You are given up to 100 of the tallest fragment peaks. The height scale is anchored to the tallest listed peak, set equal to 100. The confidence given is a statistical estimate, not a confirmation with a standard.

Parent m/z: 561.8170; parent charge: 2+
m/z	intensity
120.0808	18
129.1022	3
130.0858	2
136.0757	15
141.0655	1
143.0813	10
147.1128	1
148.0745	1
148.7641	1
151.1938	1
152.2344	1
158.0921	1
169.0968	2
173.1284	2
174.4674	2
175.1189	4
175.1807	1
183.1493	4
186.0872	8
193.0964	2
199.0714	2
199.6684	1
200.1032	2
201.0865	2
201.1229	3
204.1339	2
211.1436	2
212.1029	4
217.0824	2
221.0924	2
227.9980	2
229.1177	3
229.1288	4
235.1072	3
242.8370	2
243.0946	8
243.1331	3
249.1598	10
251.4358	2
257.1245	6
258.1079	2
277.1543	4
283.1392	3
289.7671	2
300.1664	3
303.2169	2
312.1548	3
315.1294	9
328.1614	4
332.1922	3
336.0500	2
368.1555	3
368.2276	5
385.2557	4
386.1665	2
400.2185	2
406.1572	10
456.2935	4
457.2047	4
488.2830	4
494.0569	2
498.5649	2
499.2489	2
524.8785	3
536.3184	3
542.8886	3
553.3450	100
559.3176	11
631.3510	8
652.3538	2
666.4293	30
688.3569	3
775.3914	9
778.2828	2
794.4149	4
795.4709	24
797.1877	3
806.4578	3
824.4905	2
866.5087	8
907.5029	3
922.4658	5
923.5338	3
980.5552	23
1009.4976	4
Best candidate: AAGGAELPAPIR [almost certain, 99%]
Error: +0.1 ppm
Bonds covered: 9 of 11
Protein: 3-demethoxyubiquinol 3-hydroxylase (coq7, A0A2K8UHC9)
Residues: 186-197
Order not shown by the fragments: P10-I11
Peaks accounted for:
mz,ion
553.3450,y5
666.4293,y6
795.4709,y7
980.5552,y10
143.0813,b2
315.1294,int. GGAE
866.5087,y8
186.0872,int. AGG
257.1245,b4
368.2276,y3-NH3
175.1189,y1
229.1288,a4
183.1493,int. LP-CO
456.2935,y4
457.2047,b6
385.2557,y3
328.1614,b5
243.1331,int. EL
923.5338,y9
536.3184,y5-NH3
300.1664,a5
201.0865,int. AE
169.0968,int. PA
258.1079,int. GAE
211.1436,int. LP
200.1032,b3
158.0921,y1-NH3

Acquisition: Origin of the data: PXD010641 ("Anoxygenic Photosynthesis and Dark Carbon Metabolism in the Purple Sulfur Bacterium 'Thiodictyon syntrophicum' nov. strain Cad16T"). The specimen is from Candidatus Thiodictyon syntrophicum str. Cad16. Experimental condition: strain: Cad16T; genome: GCA_002813775.1; material: cells from in situ dialysis bag culture; medium: autotrophic Pfennig's medium II; setting: Lake Cadagno chemocline, in situ. Cleaved with trypsin. Recorded with HCD fragmentation (instrument: Q Exactive).